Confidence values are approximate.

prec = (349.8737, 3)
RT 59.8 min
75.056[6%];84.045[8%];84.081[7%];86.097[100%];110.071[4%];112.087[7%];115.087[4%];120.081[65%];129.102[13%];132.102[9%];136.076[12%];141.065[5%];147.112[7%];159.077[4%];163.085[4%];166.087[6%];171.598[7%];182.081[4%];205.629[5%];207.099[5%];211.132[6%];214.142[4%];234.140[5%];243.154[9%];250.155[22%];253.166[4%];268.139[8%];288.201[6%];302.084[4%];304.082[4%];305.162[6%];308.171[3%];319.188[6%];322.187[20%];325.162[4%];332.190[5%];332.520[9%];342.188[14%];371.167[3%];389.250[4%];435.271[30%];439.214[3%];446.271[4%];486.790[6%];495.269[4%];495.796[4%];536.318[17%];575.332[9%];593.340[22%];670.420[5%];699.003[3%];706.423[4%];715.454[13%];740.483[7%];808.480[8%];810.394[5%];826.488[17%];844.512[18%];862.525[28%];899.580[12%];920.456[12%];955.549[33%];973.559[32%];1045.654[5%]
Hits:
  GQRLGTIRF | 99%
Molecular formula: C46H78N16O12
Precursor mass error: +0.7 ppm
Explained intensity: 58%
Cleavages seen: 8 of 8
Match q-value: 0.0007
Protein: CAP-Gly domain-containing linker protein 4 (CLIP4, Q8N3C7)
Location: 495-503
Taxon: Homo sapiens
Precursor neutral mass: 1046.599 Da
Fragment annotation: {"84.045": "imm(Q-NH3)", "86.097": "imm(L/I)", "112.087": "imm(R-NH3)", "120.081": "imm(F)", "141.065": "int(GT-H2O)", "159.077": "int(GT)", "163.085": "b3-NH3 2+", "166.087": "y1", "171.598": "b3 2+", "305.162": "y2-NH3", "322.187": "y2", "325.162": "b3-NH3", "342.188": "b3", "435.271": "y3", "486.790": "y8-H2O 2+", "495.269": "b5-NH3", "495.796": "y8 2+", "536.318": "y4", "575.332": "y5-H2O", "593.340": "y5", "706.423": "y6", "844.512": "y7-H2O", "862.525": "y7", "973.559": "y8-NH3"}

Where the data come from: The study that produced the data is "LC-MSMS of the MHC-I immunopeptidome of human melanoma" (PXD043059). Organism of origin: Homo sapiens. Sample details: extract: MHC class I immunoprecipitated peptides. These peptides were analyzed without prior protease digestion. Note that the instrument was orbitrap.